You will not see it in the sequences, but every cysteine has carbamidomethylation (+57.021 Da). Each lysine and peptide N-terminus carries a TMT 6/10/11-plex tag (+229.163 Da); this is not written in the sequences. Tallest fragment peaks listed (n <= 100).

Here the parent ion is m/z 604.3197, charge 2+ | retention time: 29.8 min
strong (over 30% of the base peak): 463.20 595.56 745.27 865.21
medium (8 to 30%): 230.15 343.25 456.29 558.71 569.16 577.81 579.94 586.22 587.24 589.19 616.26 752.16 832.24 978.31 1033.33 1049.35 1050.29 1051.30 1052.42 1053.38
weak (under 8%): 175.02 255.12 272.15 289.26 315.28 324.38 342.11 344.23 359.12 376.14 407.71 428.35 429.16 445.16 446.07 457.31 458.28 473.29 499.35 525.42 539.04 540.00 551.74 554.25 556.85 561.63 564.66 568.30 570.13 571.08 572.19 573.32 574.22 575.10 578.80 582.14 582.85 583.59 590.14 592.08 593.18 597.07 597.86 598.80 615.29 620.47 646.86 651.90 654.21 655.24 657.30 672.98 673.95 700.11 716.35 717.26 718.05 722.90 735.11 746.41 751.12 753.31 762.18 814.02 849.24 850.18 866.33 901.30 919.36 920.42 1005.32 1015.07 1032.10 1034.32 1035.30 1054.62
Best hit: LLCESSNR
Confidence: secure, 99%
Modified residues: only the fixed ones; Formula: C46[13C]4H87N14[15N]O17S; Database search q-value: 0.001; Protein match: Alsin (Als2, Q920R0); Measured neutral mass: 1206.625 Da
Identified fragments:
| m/z | ion |
|---|---|
| 595.56 | prec-H2O^2+ |
| 745.27 | b4 |
| 463.20 | y4 |
| 865.21 | y7 |
| 343.25 | b1 |
| 752.16 | y6 |
| 832.24 | b5 |
| 456.29 | b2 |
| 1033.33 | b7 |
| 616.26 | b3 |
| 919.36 | b6 |
| 315.28 | a1 |
| 592.08 | y5 |
| 574.22 | y5-H2O |
| 376.14 | y3 |
| 428.35 | a2 |
| 866.33 | y7 iso1 |
| 901.30 | b6-H2O |
| 359.12 | y3-NH3 |
| 746.41 | b4 iso1 |
| 1034.32 | b7 iso1 |
| 175.02 | y1 |
| 446.07 | y4-NH3 |
| 457.31 | b2 iso1 |
| 445.16 | y4-H2O |
| 753.31 | y6 iso1 |
| 920.42 | b6 iso1 |

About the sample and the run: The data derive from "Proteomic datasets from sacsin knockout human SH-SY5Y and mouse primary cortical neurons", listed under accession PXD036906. Material from Mus musculus was analysed. Digestion enzyme: trypsin. Fragmentation: CID. Fragment tolerance: 0.5 m/z.